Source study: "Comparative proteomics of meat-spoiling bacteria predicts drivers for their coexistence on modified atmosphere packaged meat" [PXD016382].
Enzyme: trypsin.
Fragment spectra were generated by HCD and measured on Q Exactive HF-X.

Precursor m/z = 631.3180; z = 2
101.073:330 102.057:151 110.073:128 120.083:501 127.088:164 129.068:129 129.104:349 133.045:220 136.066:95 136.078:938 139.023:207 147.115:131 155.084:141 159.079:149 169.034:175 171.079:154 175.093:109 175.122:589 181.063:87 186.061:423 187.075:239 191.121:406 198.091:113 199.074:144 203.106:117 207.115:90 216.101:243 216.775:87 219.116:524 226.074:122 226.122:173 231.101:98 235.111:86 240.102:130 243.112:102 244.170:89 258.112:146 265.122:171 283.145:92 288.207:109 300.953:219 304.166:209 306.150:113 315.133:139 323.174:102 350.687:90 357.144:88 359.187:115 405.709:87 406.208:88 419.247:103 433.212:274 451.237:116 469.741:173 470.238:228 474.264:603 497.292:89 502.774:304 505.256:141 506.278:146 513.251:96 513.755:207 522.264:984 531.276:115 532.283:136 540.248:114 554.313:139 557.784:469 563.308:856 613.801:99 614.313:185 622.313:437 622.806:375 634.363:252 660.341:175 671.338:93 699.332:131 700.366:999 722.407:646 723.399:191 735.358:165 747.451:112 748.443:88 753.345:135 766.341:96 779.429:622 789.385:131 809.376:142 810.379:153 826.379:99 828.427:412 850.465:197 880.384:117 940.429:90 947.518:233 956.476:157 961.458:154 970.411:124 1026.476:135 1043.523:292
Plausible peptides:
1) FASQQHGSMIR: firm
Formula: C53H84N18O16S
Calculated mass: 1260.6033 Da
Error: +14.3 ppm
Matched intensity: 40%
Bond coverage: 10 of 10
Precursor neutral mass: 1260.621 Da
Order not fixed by the main ion series: none
Interpreted peaks:
- y6, 700.366
- y9^2+, 522.264
- y5, 563.308
- y1, 175.122
- b2, 219.116
- immonium F, 120.083
- y10^2+, 557.784
- p-H2O^2+, 622.313
- y7, 828.427
- a2, 191.121
- p-NH3^2+, 622.806
- immonium Q, 101.073
- y9, 1043.523
- y8-NH3^2+, 470.238
- y9-NH3^2+, 513.755
- y8-H2O^2+, 469.741
- y4, 506.278
- b6, 699.332
- immonium H, 110.073
- b3, 306.150
- y2, 288.207
- y3, 419.247
- a6, 671.338
- y6^2+, 350.687
- y7-NH3^2+, 406.208
- y7-H2O^2+, 405.709